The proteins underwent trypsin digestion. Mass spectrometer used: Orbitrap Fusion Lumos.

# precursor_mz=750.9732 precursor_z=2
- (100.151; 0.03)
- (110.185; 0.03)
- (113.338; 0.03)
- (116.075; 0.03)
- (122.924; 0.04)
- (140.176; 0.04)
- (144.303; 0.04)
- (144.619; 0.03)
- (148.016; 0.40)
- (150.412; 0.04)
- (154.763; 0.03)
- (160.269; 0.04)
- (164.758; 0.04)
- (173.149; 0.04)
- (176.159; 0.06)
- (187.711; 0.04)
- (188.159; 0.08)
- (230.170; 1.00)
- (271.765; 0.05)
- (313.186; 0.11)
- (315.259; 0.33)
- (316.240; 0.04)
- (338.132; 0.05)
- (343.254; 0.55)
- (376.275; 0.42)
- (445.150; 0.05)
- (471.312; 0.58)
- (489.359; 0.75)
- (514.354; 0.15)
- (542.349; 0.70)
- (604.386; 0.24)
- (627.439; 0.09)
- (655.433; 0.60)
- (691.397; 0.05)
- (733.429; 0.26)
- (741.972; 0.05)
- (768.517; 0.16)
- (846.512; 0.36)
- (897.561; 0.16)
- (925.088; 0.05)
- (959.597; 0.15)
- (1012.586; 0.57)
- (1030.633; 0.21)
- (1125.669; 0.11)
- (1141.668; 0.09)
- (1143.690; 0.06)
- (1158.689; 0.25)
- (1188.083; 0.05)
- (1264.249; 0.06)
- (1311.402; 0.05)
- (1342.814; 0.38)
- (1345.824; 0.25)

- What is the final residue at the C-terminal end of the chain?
  Lysine, written K.

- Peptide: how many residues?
  It contains 9 residues.

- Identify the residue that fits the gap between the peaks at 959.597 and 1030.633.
  Gap 71.036: alanine (A), residue mass 71.037.

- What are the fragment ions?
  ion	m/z
y1	376.275
y2	489.359
y3	604.386
y4	733.429
y5	846.512
y6	959.597
y7	1030.633
y8	1158.689
b1	343.254
b2	471.312
b3	542.349
b4	655.433
b5	768.517
b6	897.561
b7	1012.586
b8	1125.669
y8-NH3	1141.668
a1	315.259
a3	514.354
a4	627.439
p-H2O^2	741.972
int QAI	313.186
tag ion	230.170

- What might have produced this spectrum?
  [TMT6plex]-IQAIIEDIK[TMT6plex]
Confidence: 0.99

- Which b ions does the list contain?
  b1, b2, b3, b4, b5, b6, b7 and b8.

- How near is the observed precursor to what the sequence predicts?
  The deviation from the calculated m/z of 750.9737 is -0.7 ppm.

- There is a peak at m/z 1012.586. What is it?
  m/z 1012.586 is identified as b7, representing the first 7 residues (IQAIIED), charge 1+.

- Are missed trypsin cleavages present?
  No.